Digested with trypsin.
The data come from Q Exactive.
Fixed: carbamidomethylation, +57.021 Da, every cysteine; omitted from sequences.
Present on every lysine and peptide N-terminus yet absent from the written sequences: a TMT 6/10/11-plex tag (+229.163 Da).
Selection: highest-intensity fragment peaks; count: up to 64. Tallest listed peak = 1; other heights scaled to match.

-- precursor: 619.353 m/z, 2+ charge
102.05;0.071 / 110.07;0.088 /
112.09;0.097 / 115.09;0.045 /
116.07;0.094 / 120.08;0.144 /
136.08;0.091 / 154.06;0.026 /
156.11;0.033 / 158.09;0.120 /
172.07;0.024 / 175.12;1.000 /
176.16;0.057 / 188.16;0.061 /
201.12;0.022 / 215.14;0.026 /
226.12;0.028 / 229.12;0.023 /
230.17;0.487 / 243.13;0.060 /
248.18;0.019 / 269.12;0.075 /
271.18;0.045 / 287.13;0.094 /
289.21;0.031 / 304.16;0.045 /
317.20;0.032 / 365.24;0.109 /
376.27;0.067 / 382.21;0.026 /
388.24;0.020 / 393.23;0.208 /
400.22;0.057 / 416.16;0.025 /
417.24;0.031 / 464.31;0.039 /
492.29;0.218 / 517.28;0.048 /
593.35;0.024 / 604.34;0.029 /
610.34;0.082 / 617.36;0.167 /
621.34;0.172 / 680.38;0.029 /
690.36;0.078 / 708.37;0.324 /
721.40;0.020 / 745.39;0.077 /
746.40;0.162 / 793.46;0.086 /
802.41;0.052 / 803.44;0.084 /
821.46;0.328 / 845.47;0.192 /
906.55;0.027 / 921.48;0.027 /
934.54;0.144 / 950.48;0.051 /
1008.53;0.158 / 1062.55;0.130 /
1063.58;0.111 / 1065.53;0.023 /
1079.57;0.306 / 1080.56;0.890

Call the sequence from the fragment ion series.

The neutral mass of the precursor (m/z 619.353, 2+) is 1236.691 Da.

y-ion series, C-terminus onward, starting at 19.018 (water plus a proton):
y1 175.12: +156.10 = R
y2 304.16: +129.04 = E
y3 417.24: +113.08 = L/I
y5 617.36: +200.12 = a gap that fits L/I + S, or T + V (order open)
y6 746.40: +129.04 = E
y7 845.47: +99.07 = V
Going from the last y ion to the whole peptide (MH+): 392.23 = Y with the terminal +229.16

Reading from the N-terminal end, the b series starts at a proton (1.007):
b1 393.23: +392.22 = Y with the terminal +229.16
b3 621.34: +228.11 = a gap that fits D + L/I, or E + V, or M + P (order open)
b4 708.37: +87.03 = S
b5 821.46: +113.09 = L/I
b6 934.54: +113.08 = L/I
b7 1063.58: +129.04 = E
How far from the last b ion to MH+ minus water? 156.11 = R

The peptide in the match is YVESLLER, at 1236.692 Da by calculation. These steps cannot tell L from I.

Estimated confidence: 0.99
Ions assigned: 102.05 [immonium E], 112.09 [immonium R-NH3], 136.08 [immonium Y], 158.09 [y1-NH3], 175.12 [y1], 201.12 [internal SL], 215.14 [internal LE-CO], 229.12 [internal VE], 230.17 [cleaved tag], 243.13 [internal LE], 287.13 [y2-NH3], 304.16 [y2], 365.24 [a1], 393.23 [b1], 400.22 [y3-NH3], 417.24 [y3], 464.31 [a2], 593.35 [a3], 610.34 [prec-H2O++], 617.36 [y5], 621.34 [b3], 680.38 [a4], 690.36 [b4-H2O], 708.37 [b4], 746.40 [y6], 793.46 [a5], 803.44 [b5-H2O], 821.46 [b5], 845.47 [y7], 906.55 [a6], 934.54 [b6], 1063.58 [b7]